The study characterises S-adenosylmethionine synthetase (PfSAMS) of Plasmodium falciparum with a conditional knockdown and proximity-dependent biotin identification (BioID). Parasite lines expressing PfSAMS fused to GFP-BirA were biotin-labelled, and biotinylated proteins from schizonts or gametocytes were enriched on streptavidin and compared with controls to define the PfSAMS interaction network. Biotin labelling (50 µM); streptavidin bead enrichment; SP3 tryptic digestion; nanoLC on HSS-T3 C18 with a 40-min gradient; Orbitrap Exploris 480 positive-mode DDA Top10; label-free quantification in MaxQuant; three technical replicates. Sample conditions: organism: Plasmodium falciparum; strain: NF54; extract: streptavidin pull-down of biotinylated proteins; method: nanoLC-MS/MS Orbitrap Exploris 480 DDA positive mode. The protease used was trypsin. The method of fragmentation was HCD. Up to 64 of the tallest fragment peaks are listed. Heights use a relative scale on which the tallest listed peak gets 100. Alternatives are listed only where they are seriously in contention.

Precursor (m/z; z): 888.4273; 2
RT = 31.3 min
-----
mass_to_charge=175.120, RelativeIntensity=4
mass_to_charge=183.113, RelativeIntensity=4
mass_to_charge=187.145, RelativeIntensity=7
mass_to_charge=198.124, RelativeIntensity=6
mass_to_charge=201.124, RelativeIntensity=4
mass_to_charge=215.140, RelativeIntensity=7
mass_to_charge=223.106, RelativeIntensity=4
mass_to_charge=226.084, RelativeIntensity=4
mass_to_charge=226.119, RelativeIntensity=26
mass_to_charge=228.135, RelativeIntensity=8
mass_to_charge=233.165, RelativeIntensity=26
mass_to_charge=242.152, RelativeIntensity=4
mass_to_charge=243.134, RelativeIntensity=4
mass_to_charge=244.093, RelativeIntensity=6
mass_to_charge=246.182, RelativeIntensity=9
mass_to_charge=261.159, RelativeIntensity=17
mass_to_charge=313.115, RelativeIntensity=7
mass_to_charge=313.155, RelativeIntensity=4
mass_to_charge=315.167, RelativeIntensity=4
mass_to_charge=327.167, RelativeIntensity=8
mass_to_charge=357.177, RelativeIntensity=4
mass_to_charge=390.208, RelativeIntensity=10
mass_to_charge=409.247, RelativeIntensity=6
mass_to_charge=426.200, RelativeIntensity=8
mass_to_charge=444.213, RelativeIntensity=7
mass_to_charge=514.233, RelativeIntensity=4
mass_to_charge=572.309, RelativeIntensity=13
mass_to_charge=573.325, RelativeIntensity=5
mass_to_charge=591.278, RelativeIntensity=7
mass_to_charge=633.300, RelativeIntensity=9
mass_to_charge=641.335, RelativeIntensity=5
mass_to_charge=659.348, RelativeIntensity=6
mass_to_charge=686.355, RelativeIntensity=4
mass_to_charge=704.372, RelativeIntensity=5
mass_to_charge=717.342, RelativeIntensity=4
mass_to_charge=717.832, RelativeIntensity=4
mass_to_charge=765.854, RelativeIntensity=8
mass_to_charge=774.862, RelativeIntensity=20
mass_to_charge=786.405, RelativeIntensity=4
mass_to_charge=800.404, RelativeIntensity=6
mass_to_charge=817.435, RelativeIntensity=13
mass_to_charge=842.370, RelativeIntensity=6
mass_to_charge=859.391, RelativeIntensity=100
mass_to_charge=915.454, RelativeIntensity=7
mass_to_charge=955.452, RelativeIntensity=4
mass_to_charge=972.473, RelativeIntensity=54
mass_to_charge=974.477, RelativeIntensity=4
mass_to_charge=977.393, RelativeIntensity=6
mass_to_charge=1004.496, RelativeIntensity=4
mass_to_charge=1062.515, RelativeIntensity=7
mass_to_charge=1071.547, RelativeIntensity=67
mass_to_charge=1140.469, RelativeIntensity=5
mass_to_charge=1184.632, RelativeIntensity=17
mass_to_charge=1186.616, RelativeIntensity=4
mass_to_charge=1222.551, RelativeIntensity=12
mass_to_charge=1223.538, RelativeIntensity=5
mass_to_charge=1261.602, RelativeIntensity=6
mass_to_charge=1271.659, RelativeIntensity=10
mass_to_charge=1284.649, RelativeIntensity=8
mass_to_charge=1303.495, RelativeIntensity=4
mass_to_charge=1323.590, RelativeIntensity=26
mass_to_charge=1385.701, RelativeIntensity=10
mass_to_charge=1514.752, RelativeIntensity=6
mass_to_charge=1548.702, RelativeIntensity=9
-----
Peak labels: 228.14 -> b2, 246.18 -> y2, 409.25 -> y3, 572.31 -> y4, 765.85 -> y12-H2O²⁺, 774.86 -> y12²⁺, 915.45 -> y7, 1062.52 -> y8, 1222.55 -> y9, 1323.59 -> y10, 1548.70 -> y12
Peptide call: LNPQTC(cam)FDEVYYVK
ID confidence: probable, 90%
Share of listed intensity explained: 18% | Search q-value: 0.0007 | Neutral mass: 1774.840 Da | Order not shown by the fragments: L1-N2, P3-Q4, D8-V10, V13-K14